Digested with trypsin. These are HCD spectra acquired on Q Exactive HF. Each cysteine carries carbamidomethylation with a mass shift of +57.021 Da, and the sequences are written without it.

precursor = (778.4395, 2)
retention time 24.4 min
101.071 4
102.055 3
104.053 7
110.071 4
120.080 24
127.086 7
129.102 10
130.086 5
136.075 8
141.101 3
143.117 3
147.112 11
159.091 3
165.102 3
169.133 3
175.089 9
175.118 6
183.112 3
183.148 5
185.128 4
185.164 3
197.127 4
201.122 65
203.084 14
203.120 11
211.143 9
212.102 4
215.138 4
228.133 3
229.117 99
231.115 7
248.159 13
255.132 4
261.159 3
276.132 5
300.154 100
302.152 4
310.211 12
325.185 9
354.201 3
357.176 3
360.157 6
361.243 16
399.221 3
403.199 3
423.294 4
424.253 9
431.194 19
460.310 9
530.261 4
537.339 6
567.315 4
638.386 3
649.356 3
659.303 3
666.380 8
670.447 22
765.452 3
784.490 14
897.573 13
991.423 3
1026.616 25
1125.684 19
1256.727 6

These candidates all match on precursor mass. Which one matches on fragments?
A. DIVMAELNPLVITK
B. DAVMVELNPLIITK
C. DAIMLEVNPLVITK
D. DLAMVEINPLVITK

DLAMVEINPLVITK, option D. Matched ions (b and y): 11 for A, 3 for B, 10 for C and 15 for D.

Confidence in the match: 0.99
Explained peaks: E immonium = 102.055, M immonium = 104.053, y1-18 = 129.102, y1-17 = 130.086, y1 = 147.112, int. AM-28 = 175.089, int. PL-28 = 183.148, int. LA = 185.128, int. IT-18 = 197.127, a2 = 201.122, int. AM = 203.084, int. MV-28 = 203.120, int. PL = 211.143, int. NP = 212.102, int. IT = 215.138, int. IN = 228.133, b2 = 229.117, int. MV = 231.115, y2 = 248.159, b3 = 300.154, int. AMV = 302.152, int. PLV = 310.211, int. INP = 325.185, int. EIN = 357.176, int. MVE = 360.157, y3 = 361.243, a4 = 403.199, int. PLVI = 423.294, int. NPLV = 424.253, b4 = 431.194, y4 = 460.310, b5 = 530.261, b6 = 659.303, y6 = 670.447, y7 = 784.490, y8 = 897.573, y9 = 1026.616, y10 = 1125.684, y11 = 1256.727